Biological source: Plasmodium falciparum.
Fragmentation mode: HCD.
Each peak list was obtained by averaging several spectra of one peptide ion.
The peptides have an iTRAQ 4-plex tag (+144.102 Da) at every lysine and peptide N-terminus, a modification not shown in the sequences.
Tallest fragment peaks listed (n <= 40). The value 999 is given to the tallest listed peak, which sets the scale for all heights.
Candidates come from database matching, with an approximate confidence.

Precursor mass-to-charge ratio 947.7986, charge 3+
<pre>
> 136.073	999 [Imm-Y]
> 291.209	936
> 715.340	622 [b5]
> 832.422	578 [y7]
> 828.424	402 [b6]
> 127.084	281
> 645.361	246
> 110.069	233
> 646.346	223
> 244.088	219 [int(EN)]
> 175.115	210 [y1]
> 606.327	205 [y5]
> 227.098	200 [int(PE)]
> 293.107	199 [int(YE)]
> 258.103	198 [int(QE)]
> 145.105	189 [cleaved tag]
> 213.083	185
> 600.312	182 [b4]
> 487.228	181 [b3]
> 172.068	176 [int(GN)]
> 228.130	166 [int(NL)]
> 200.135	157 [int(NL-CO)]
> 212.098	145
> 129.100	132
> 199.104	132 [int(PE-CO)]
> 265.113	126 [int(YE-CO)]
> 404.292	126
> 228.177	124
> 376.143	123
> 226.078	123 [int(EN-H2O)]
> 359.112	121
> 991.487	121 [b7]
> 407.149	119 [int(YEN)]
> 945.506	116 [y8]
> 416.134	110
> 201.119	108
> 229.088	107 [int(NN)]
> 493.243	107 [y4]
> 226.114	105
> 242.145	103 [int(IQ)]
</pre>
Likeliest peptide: NNNLDLYENIQEYEIPELGNFR
Assignment confidence: 90%
Runners-up: -
Mods: only the fixed ones | Molecular formula: C123[13C]3H189N32[15N]O42 | Cleavages seen: 10 of 21